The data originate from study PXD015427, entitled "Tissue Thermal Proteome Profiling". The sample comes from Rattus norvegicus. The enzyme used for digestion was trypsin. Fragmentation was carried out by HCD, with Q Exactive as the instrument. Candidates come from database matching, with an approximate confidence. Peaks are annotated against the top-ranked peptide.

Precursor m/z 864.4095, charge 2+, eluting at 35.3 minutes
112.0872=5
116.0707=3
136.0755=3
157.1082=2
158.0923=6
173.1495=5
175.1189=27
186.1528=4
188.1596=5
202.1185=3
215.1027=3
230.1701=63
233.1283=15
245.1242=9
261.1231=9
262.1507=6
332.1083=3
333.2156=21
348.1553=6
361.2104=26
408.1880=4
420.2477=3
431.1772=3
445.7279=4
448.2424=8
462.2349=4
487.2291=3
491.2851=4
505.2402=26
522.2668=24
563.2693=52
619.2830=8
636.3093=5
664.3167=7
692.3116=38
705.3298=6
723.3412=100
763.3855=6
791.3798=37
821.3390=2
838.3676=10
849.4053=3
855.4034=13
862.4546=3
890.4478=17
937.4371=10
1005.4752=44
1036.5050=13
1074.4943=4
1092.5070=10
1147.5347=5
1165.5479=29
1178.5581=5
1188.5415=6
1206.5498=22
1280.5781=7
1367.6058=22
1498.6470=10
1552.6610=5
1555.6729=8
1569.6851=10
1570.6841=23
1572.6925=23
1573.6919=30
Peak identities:
immonium R-NH3 112.0872
immonium Y 136.0755
y(1)-H2O 157.1082
y(1)-NH3 158.0923
y(1) 175.1189
internal VD 215.1027
cleaved tag 230.1701
internal PY-CO 233.1283
y(2)-NH3 245.1242
internal PY 261.1231
y(2) 262.1507
internal SDE 332.1083
a(1) 333.2156
internal PYS 348.1553
b(1) 361.2104
y(3)-NH3 408.1880
a(2) 420.2477
internal SDEV 431.1772
b(2) 448.2424
y(4)-NH3 505.2402
y(4) 522.2668
b(3) 563.2693
y(5)-NH3 619.2830
y(5) 636.3093
a(4) 664.3167
b(4) 692.3116
y(6)-H2O 705.3298
y(6) 723.3412
a(5) 763.3855
b(5) 791.3798
y(7)-NH3 821.3390
y(7) 838.3676
parent-H2O^2 855.4034
a(6) 862.4546
b(6) 890.4478
y(8) 937.4371
b(7) 1005.4752
y(9) 1036.5050
b(8)-H2O 1074.4943
b(8) 1092.5070
y(10)-H2O 1147.5347
y(10) 1165.5479
a(9) 1178.5581
b(9)-H2O 1188.5415
b(9) 1206.5498
y(11) 1280.5781
y(12) 1367.6058
Hits:
1. (+229.16)-MSDEVVDSNPYSR (almost certain, 99%)
PTMs: a TMT 6/10/11-plex tag on the N-terminus
Cleavages seen: 11 of 12
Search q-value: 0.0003
Protein match: Ubiquitin-like modifier-activating enzyme 5 (Uba5, Q5M7A4)
Protein's organism: Rattus norvegicus
Precursor neutral mass: 1726.804 Da